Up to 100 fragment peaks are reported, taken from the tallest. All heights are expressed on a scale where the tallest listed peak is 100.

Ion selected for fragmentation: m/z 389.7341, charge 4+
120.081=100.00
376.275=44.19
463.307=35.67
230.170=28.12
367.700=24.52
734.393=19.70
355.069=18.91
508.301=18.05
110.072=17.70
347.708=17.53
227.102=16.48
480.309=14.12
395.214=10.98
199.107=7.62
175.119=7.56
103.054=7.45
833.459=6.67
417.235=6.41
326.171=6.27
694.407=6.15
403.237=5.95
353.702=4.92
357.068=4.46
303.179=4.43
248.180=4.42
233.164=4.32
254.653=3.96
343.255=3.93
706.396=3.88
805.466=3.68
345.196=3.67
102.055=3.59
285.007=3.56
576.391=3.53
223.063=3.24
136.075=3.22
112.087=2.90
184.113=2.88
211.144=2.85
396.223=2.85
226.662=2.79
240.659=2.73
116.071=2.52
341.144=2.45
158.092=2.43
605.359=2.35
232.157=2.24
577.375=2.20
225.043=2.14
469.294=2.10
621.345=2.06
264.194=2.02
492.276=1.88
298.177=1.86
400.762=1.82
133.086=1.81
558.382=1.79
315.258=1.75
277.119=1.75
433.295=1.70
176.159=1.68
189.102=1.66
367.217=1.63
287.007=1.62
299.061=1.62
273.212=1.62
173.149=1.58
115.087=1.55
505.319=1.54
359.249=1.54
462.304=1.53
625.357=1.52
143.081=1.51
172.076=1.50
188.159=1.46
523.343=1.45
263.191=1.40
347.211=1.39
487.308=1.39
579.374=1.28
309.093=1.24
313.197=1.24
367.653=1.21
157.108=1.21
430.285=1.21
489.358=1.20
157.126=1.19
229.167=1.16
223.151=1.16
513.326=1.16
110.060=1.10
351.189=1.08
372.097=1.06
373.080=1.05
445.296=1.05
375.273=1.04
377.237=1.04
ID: RTHLPEVFLSK[+229.1629] (almost certain)
Calculated mass: 1554.9085 Da | Precursor error: -0.8 ppm | Bonds covered: 8 of 10 | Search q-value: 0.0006 | Measured neutral mass: 1554.907 Da | Order taken from the database: R1-H3
Ion assignments:
| m/z | ion |
|---|---|
| 120.08 | imm F |
| 376.28 | y1 |
| 463.31 | y2 |
| 230.17 | cleaved tag |
| 367.70 | b6++ |
| 734.39 | b6 |
| 508.30 | b4 |
| 110.07 | imm H |
| 227.10 | int. PE |
| 395.21 | b3 |
| 199.11 | int. PE-CO |
| 833.46 | b7 |
| 417.24 | b7++ |
| 326.17 | int. PEV |
| 303.18 | b5++ |
| 254.65 | b4++ |
| 706.40 | a6 |
| 805.47 | a7 |
| 102.06 | imm E |
| 576.39 | y3 |
| 112.09 | imm R-NH3 |
| 211.14 | int. LP |
| 232.16 | y2++ |
| 558.38 | y3-H2O |
| 367.22 | a3 |
| 359.25 | y1-NH3 |
| 223.15 | y2-H2O++ |
| 445.30 | y2-H2O |

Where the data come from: Species: Canis lupus familiaris. The sample: material: cerebrospinal fluid. For digestion, trypsin was used. Data acquired on Q Exactive Plus.